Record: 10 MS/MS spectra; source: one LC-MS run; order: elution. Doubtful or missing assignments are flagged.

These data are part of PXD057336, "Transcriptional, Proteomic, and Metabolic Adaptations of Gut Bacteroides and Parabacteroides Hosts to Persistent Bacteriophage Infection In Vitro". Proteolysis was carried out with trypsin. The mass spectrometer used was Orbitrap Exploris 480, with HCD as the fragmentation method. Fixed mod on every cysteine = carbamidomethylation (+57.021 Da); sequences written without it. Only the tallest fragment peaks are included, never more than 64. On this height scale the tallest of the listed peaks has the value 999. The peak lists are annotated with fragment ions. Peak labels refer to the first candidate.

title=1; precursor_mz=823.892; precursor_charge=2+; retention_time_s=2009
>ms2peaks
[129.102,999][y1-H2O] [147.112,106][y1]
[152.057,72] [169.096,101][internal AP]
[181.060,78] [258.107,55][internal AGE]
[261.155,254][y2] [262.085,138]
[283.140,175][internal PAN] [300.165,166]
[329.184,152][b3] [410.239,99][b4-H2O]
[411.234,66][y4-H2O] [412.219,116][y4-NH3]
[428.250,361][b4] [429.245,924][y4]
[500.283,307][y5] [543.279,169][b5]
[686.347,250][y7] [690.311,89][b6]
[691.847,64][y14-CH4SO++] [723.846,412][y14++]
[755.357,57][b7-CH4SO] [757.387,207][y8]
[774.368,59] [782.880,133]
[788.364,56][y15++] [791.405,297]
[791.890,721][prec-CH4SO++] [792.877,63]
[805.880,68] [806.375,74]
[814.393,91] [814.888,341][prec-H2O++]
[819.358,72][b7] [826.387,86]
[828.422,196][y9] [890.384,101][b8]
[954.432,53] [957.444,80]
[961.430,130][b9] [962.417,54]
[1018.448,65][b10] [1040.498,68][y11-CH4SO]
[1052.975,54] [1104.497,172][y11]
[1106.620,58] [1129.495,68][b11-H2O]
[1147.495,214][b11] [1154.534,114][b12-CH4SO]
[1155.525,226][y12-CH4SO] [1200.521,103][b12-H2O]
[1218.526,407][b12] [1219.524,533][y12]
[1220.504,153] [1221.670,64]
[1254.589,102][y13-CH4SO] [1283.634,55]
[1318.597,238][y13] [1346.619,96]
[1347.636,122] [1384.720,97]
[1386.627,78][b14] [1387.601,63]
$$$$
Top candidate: AEKVDM[Oxidation]EAAGEAPANK
Probability correct: 0.99
Competing matches: none

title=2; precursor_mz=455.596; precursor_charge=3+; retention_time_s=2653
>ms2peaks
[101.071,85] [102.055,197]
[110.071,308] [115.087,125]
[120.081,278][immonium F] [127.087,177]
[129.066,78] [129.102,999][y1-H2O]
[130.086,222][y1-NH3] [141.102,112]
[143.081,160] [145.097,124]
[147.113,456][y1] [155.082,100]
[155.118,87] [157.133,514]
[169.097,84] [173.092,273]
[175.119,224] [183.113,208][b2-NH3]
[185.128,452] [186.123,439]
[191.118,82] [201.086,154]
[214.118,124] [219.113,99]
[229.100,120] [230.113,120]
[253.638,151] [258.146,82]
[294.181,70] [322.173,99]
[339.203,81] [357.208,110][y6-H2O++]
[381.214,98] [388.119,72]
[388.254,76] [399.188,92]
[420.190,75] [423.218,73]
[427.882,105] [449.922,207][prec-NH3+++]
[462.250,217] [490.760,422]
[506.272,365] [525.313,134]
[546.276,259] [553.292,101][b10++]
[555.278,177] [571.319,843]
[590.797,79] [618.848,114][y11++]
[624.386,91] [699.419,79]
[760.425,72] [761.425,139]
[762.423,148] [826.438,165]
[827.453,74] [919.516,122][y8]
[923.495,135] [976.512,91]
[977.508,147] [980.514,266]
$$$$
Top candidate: KAFVSTDKDLIK
Probability correct: 0.90
Competing matches: none
Further peaks fit a co-eluting peptide: LAAEGPSDVHLQK, charge 3, m/z 455.58; its peaks: b2 at 185.128, y3 at 388.254, y4 at 525.313, y5 at 624.386, y7 at 826.438, y8 at 923.495, y9 at 980.514

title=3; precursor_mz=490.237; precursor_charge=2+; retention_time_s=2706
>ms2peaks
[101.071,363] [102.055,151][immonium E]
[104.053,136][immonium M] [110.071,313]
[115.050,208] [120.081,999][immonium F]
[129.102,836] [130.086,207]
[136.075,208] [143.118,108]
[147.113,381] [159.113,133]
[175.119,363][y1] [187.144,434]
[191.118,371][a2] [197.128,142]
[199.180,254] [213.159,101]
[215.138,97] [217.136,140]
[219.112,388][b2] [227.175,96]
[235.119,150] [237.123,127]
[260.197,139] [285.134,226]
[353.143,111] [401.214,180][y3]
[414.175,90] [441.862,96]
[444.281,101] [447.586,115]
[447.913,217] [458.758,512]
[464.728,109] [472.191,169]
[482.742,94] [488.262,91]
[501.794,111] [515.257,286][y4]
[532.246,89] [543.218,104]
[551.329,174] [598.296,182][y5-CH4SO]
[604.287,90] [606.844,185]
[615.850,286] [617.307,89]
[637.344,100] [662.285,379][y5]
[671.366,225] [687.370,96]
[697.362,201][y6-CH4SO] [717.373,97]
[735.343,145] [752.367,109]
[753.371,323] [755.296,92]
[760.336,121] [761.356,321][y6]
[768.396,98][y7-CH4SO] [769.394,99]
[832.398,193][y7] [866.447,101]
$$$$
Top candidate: FAVM[Oxidation]NPER
Probability correct: 0.99
Competing matches: none
Further peaks fit a co-eluting peptide: FHEEPDVEHFGK, charge 3, m/z 490.89; its peaks: y1 at 147.113, b2 at 285.134, b3 at 414.175, y4 at 488.262, b4 at 543.218, y5 at 617.307, b6 at 755.296

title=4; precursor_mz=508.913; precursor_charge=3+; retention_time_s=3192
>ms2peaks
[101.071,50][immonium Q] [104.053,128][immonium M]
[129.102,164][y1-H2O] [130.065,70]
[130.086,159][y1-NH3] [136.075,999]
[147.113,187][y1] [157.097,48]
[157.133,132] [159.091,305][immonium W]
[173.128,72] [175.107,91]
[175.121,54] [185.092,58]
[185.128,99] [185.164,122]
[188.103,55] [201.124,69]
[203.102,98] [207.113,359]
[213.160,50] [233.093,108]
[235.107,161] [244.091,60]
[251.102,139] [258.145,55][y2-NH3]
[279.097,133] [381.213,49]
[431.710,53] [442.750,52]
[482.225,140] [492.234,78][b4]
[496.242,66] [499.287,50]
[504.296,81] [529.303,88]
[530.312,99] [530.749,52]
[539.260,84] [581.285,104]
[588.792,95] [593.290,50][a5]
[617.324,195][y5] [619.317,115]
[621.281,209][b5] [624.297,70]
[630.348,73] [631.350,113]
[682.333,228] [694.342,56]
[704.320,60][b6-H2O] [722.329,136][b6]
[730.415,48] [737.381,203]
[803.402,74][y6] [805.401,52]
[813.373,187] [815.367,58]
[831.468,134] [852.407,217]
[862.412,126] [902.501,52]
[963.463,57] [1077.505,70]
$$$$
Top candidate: RFMGETWDQVQK
Probability correct: 0.90
Competing matches: none
Further peaks fit a co-eluting peptide: YDLQDAYK, charge 2, m/z 508.24; its peaks: b2 at 279.097, y3 at 381.213, y4 at 496.242, y5 at 624.297, y6 at 737.381, y7 at 852.407

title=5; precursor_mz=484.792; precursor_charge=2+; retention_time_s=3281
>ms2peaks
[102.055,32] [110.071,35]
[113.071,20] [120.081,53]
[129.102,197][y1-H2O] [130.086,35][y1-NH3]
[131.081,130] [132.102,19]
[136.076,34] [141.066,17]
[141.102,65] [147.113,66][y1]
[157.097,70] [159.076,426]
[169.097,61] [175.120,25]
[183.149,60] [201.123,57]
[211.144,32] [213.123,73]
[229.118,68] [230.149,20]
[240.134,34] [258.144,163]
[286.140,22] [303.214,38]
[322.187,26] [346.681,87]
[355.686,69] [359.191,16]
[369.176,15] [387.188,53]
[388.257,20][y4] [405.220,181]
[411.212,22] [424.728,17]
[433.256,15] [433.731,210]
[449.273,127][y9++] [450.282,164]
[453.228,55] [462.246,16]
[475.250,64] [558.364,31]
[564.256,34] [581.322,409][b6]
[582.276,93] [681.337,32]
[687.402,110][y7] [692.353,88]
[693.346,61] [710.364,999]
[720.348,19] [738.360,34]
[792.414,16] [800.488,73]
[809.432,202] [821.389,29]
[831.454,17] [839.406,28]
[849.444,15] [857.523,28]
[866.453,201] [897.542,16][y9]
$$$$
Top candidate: ALPADLAGLK
Probability correct: 0.55
Competing matches: APLADLAGLK 0.35
These differ by one swap of neighbours.

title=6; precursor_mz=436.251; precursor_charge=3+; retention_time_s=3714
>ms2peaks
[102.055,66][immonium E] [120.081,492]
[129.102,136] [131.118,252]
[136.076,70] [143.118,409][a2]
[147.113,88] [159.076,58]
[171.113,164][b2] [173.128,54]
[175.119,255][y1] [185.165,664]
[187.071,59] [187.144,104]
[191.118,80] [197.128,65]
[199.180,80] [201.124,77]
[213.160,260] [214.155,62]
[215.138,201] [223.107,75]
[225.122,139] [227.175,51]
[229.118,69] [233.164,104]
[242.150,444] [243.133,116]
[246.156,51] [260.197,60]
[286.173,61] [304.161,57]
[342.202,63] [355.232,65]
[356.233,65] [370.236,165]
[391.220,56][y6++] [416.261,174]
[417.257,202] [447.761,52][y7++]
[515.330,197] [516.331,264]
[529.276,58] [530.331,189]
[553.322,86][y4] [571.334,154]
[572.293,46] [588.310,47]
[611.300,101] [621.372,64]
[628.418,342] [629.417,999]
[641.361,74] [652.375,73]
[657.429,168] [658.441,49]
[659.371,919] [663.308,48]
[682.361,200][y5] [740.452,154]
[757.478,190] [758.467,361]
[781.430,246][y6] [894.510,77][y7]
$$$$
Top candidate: AVELIVEQIHR
Probability correct: 0.90
Competing matches: none

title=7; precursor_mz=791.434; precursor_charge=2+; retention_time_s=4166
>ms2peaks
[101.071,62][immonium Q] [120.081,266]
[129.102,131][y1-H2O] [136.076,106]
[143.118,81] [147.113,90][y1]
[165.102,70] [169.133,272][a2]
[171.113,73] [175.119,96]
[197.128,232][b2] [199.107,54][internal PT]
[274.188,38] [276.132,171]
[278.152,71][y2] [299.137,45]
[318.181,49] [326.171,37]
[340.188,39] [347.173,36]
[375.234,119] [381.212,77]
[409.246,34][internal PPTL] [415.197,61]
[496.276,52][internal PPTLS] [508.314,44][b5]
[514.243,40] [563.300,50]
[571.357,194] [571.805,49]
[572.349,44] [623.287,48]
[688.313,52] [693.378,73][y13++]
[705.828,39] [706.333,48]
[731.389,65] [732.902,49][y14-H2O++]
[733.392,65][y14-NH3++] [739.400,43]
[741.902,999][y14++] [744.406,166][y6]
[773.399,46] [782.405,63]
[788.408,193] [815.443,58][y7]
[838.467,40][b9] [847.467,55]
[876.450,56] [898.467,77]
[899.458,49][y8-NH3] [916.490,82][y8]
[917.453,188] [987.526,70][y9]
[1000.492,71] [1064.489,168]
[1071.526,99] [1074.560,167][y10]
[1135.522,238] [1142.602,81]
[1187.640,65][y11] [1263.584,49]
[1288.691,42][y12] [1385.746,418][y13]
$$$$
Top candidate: VPPTLSATAPLQQMK
Probability correct: 0.99
Competing matches: none
Further peaks fit a co-eluting peptide: GIFQAM[Oxidation]EGCPVTVR, charge 2, m/z 790.88; its peaks: b2 at 171.113, y1 at 175.119, y2 at 274.188, b3 at 318.181, y3 at 375.234, y5 at 571.357, y6 at 731.389, y7 at 788.408, y8 at 917.453, y9 at 1064.489, y10 at 1135.522, y11 at 1263.584

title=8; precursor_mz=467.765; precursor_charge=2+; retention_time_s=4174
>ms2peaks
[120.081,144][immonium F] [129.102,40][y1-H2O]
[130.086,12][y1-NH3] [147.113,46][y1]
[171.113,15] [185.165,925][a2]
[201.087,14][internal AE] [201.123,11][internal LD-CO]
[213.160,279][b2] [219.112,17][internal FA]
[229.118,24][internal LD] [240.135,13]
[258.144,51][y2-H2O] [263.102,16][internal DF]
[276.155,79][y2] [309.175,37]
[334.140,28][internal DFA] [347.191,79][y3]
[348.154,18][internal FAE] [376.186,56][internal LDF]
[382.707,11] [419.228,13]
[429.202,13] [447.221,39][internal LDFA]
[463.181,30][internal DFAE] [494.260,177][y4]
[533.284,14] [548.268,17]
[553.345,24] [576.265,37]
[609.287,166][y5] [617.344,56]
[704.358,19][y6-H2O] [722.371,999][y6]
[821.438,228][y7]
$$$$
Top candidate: LVLDFAEK
Probability correct: 0.99
Competing matches: none

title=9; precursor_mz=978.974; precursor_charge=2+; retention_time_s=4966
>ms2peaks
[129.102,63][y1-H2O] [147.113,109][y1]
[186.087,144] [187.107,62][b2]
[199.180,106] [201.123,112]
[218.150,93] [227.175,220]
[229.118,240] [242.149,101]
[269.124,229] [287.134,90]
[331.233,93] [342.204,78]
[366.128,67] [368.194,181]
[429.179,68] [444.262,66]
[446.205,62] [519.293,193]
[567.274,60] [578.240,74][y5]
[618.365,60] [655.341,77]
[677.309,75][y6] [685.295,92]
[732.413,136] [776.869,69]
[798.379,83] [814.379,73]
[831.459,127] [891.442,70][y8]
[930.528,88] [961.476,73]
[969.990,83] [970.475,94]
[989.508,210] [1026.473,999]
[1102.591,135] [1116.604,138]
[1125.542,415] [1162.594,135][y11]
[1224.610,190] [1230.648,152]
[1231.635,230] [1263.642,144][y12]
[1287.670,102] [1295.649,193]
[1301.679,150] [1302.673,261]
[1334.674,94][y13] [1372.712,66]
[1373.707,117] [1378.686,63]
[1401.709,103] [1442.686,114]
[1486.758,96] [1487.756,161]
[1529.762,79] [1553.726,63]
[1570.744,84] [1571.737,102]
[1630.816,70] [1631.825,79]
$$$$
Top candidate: SVSYDAATGTLTIVDSNDK
Probability correct: 0.90
Competing matches: none
Further peaks fit a co-eluting peptide: NATVQM[Oxidation]AVVPMLCGSSFK, charge 2, m/z 978.46; its peaks: b2 at 186.087, b3 at 287.134, y6 at 685.295, y7 at 798.379, y9 at 1026.473, y10 at 1125.542, y11 at 1224.610, y12 at 1295.649, y13 at 1442.686, y14 at 1570.744

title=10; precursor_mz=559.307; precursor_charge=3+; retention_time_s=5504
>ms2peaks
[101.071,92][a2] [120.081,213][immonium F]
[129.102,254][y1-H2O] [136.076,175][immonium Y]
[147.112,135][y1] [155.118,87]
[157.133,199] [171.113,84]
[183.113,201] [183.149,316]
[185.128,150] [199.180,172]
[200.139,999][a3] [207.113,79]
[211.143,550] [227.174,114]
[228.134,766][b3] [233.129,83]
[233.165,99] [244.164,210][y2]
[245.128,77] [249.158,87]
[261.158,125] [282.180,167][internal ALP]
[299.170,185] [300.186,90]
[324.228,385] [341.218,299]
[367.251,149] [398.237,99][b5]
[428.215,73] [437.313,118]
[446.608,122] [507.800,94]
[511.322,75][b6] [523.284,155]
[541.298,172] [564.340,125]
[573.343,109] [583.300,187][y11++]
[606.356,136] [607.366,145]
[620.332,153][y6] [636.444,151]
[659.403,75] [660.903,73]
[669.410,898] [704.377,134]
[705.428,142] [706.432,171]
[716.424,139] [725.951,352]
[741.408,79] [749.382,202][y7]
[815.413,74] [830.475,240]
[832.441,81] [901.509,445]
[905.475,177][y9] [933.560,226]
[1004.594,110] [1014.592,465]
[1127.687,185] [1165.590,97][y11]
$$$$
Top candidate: GAVVALPYGVEGFATPK
Probability correct: 0.99
Competing matches: none
Further peaks fit a co-eluting peptide: NLLPLIIANGGVDKIK, charge 3, m/z 560.01; its peaks: b3 at 341.218, y6 at 659.403, y7 at 716.424, y8 at 830.475, y9 at 901.509, y10 at 1014.592